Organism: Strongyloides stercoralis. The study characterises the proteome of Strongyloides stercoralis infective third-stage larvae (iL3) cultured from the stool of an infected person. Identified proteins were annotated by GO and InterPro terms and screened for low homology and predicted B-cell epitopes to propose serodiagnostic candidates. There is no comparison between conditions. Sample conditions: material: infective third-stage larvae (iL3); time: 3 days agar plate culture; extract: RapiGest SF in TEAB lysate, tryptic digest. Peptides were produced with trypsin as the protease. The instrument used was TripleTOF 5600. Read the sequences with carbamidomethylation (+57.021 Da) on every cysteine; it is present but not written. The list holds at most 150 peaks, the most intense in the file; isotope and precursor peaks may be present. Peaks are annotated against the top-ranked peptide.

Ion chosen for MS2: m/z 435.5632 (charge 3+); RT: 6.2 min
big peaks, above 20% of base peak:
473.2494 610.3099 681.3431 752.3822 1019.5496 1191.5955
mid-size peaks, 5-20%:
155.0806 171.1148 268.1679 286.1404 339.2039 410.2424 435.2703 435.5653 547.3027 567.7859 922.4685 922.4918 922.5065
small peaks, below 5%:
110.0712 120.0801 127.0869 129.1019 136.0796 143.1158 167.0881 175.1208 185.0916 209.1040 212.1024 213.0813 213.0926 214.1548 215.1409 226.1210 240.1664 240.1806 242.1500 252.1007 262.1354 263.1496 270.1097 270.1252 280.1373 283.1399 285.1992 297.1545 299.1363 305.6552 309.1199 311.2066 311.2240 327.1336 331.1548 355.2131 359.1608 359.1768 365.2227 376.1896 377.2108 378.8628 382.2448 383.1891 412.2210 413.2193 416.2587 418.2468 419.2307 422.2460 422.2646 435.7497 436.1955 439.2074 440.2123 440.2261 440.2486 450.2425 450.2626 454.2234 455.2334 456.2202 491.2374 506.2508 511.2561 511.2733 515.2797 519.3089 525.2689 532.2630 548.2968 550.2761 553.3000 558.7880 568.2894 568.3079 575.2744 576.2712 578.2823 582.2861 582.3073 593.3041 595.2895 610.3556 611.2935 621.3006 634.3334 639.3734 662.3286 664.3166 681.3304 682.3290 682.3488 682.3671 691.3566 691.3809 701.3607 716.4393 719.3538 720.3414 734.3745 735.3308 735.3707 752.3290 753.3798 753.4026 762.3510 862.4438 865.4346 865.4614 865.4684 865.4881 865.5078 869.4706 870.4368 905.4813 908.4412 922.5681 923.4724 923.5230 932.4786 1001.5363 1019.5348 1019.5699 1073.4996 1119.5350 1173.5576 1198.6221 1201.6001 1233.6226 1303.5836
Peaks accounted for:
  175.1208 y1
  376.1896 y3
  473.2494 y4
  610.3099 y5
  305.6552 y5^2
  681.3431 y6
  752.3822 y7
  865.4614 y8
  922.4918 y9
  1019.5348 y10
  567.7859 y11^2
  378.8628 y11^3
  1191.5955 y12
  171.1148 b2
  286.1404 b3
  383.1891 b4
  440.2123 b5
  553.3000 b6
  359.1608 y3-NH3
  455.2334 y4-H2O
  456.2202 y4-NH3
  664.3166 y6-NH3
  734.3745 y7-H2O
  1001.5363 y10-H2O
  558.7880 y11-H2O^2
  1173.5576 y12-H2O
  143.1158 a2
  412.2210 a5
  435.5653 p^3
  127.0869 int(PG-CO)
  155.0806 int(PG)
  209.1040 int(AH)
  212.1024 int(PN)
  242.1500 int(GLA)
  268.1679 int(PGL)
  270.1097 int(GDP)
  299.1363 int(PNS)
  339.2039 int(PGLA)
  410.2424 int(PGLAA)
  436.1955 int(HPNS)
  547.3027 int(PGLAAH)
  110.0712 imm(H)
  568.2894 y11^2 iso1
  682.3488 y6 iso1
  753.3798 y7 iso1
Peptide: IGDPGLAAHPNSR
Conf.: very strong
Modifications: none; Calculated mass: 1303.6633 Da; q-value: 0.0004; From protein: Phosphoenolpyruvate carboxykinase [GTP] (A0A0K0EJZ6); Species: Strongyloides stercoralis